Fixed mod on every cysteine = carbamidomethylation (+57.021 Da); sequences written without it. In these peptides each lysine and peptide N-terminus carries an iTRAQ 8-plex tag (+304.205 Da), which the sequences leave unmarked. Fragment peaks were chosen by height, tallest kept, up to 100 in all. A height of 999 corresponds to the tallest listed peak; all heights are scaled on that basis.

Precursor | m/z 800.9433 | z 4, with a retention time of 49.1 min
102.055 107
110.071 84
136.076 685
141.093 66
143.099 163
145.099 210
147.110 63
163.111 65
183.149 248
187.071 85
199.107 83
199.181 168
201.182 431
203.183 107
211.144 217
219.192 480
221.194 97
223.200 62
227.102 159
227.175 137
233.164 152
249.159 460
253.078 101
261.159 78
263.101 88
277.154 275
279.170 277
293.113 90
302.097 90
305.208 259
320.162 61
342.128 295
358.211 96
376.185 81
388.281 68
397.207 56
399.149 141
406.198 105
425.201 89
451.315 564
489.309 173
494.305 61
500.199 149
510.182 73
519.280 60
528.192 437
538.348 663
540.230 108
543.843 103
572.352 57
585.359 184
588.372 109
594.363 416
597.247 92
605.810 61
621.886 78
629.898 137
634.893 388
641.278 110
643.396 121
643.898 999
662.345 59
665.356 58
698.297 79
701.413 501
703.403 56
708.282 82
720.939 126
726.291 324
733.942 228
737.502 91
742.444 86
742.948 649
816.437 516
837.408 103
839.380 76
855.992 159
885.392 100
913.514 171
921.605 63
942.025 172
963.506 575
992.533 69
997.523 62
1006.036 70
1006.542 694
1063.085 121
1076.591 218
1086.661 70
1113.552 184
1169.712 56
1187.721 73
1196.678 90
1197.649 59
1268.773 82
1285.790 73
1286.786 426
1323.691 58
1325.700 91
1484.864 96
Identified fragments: 643.90 b6++, 1006.54 b13++, 136.08 immonium Y, 538.35 y2, 742.95 b8++, 963.51 y5, 451.32 y1, 816.44 y4, 701.41 y3, 528.19 int PEDGE, 1286.79 b6, 594.36 b5++, 634.89 b6-H2O++, 342.13 int PED, 733.94 b8-H2O++, 1076.59 y6, 585.36 b5-H2O++, 942.03 b12++, 913.51 b11++, 199.18 int IL-CO, 855.99 b10++, 227.10 int PE, 233.16 int LF-CO, 399.15 int PEDG, 227.18 int IL, 1063.09 b14++, 641.28 int PEDGEI, 540.23 int PTPED, 102.06 immonium E, 543.84 b4++, 1484.86 b8, 597.25 int PTPEDG, 737.50 b1, 302.10 int EDG, 425.20 int PTPE, 263.10 int FD, 187.07 int GE, 199.11 int PT, 1268.77 b6-H2O, 376.19 int LFD, 261.16 int LF, 1187.72 b5, 1086.66 b4, 997.52 b13-H2O++, 494.31 b3++, 1323.69 b18-NH3++, 1169.71 b5-H2O
Sequence: KYSVTVPTPEDGEILFDYSK (confidence 0.99)
Modified residues: only the fixed ones | Chemical formula: C126[13C]21H230N31[15N]3O44 | Monoisotopic mass: 3199.7421 Da | Precursor error: +0.6 ppm | Matched intensity: 62% | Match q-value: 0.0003 | Species: Penaeus vannamei

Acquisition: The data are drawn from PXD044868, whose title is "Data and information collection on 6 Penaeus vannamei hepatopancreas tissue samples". Material from Penaeus vannamei was analysed. Experimental condition: material: hepatopancreas; treatment: white spot syndrome virus infection; time: 12 h post infection. The proteins were cleaved with trypsin. Run on Q Exactive HF.